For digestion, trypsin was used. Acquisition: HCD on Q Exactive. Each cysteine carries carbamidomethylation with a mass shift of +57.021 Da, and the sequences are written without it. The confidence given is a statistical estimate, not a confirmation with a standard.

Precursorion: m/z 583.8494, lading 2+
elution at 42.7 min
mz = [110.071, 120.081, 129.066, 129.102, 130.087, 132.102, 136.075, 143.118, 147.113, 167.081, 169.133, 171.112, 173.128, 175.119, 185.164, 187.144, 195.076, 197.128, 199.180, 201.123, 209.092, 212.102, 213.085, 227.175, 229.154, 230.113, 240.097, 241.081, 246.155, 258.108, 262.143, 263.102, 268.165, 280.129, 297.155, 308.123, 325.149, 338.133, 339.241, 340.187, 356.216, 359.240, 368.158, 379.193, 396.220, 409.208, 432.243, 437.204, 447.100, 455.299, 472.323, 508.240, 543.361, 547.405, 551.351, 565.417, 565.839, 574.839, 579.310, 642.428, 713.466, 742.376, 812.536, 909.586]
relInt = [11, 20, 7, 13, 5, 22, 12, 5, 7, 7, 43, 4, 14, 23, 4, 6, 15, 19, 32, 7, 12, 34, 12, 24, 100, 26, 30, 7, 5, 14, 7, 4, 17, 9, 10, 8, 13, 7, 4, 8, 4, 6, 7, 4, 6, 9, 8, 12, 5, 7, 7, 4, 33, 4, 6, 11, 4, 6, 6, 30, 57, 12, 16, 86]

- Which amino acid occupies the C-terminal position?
  The residue is arginine (R).

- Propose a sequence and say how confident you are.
  1. QEPVAVALIAR [99%]

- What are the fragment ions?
  175.119  y1
246.155  y2
359.240  y3
472.323  y4
543.361  y5
642.428  y6
713.466  y7
812.536  y8
909.586  y9
455.299  y9++
258.108  b2
240.097  b2-H2O
241.081  b2-NH3
338.133  b3-NH3
437.204  b4-NH3
508.240  b5-NH3
230.113  a2
574.839  parent-H2O++
268.165  int PVA
551.351  int PVAVAL